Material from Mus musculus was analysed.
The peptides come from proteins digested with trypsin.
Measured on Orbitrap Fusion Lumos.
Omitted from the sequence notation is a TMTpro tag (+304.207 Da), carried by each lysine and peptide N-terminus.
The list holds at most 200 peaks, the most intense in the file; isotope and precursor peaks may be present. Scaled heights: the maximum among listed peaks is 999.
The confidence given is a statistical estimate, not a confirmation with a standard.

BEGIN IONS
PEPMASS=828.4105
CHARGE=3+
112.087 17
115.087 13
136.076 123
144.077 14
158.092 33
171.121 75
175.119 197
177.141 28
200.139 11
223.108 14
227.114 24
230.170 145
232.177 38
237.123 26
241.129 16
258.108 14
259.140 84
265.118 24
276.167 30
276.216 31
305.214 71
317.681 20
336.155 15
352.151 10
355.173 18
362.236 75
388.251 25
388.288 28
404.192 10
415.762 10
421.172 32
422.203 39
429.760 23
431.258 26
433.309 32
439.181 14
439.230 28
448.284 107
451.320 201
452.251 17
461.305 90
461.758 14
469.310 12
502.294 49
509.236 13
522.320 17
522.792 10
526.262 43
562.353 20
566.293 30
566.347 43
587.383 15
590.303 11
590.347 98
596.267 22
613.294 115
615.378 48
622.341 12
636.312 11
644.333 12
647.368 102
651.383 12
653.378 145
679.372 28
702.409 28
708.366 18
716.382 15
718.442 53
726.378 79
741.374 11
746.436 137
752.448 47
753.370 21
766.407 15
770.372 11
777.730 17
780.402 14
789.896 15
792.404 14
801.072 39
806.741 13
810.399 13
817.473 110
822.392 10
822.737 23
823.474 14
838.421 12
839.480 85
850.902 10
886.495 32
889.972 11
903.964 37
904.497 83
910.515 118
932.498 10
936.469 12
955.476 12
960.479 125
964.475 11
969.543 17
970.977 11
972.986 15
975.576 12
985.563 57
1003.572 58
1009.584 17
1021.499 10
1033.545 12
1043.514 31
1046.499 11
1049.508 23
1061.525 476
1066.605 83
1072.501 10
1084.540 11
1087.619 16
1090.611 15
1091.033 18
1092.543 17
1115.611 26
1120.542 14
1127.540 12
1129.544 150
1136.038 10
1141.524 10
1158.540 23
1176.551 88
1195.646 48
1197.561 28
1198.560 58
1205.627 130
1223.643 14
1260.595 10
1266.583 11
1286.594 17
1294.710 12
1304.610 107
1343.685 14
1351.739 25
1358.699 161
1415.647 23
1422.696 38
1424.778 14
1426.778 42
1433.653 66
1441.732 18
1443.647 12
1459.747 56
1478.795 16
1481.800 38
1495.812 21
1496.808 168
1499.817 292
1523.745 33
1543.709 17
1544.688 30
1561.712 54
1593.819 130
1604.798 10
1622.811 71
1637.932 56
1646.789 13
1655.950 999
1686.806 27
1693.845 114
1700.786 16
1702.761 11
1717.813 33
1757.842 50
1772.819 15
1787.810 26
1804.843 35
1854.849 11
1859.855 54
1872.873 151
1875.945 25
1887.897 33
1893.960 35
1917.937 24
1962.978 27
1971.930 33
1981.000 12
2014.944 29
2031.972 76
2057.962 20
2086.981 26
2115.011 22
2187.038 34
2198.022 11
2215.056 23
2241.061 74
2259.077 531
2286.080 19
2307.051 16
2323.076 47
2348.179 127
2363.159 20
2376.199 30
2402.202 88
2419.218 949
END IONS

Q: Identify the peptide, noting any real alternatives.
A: M[Oxidation]NISRQEQDTYALSSYTR
Confidence: 99%

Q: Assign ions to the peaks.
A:
* 112.087 = imm(R-NH3)
* 136.076 = imm(Y)
* 158.092 = y1-NH3+
* 175.119 = y1+
* 259.140 = y2-NH3+
* 276.167 = y2+
* 305.214 = whole tag
* 336.155 = TYA internal
* 352.151 = SYT internal
* 422.203 = y3-NH3+
* 439.181 = SSYT internal
* 439.230 = y3+
* 452.251 = b1+
* 461.758 = b5++
* 502.294 = b2-CH4SO+
* 509.236 = y4-NH3+
* 526.262 = y4+
* 566.293 = b2+
* 590.303 = b7++
* 596.267 = y5-NH3+
* 613.294 = y5+
* 615.378 = b3-CH4SO+
* 651.383 = a3+
* 679.372 = b3+
* 702.409 = b4-CH4SO+
* 708.366 = y6-H2O+
* 726.378 = y6+
* 753.370 = b10-H2O++
* 766.407 = b4+
* 822.737 = precursor-NH3+++
* 850.902 = y14-NH3++
* 904.497 = b5-H2O+
* 960.479 = y8+
* 970.977 = b14-NH3++
* 1033.545 = b6-NH3+
* 1043.514 = y9-H2O+
* 1061.525 = y9+
* 1115.611 = b7-CH4SO+
* 1158.540 = y10-H2O+
* 1176.551 = y10+
* 1286.594 = y11-H2O+
* 1304.610 = y11+
* 1358.699 = b9-CH4SO+
* 1415.647 = y12-H2O+
* 1422.696 = b9+
* 1433.653 = y12+
* 1459.747 = b10-CH4SO+
* 1523.745 = b10+
* 1543.709 = y13-H2O+
* 1544.688 = y13-NH3+
* 1561.712 = y13+
* 1622.811 = b11-CH4SO+
* 1686.806 = b11+
* 1693.845 = b12-CH4SO+
* 1700.786 = y14-NH3+
* 1717.813 = y14+
* 1757.842 = b12+
* 1787.810 = y15-NH3+
* 1804.843 = y15+
* 1893.960 = b14-CH4SO+
* 1917.937 = y16+
* 1981.000 = b15-CH4SO+
* 2014.944 = y17-NH3+
* 2031.972 = y17+

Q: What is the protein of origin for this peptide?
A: Acetyl-CoA acetyltransferase, mitochondrial (Acat1, Q8QZT1), residues 201 to 218.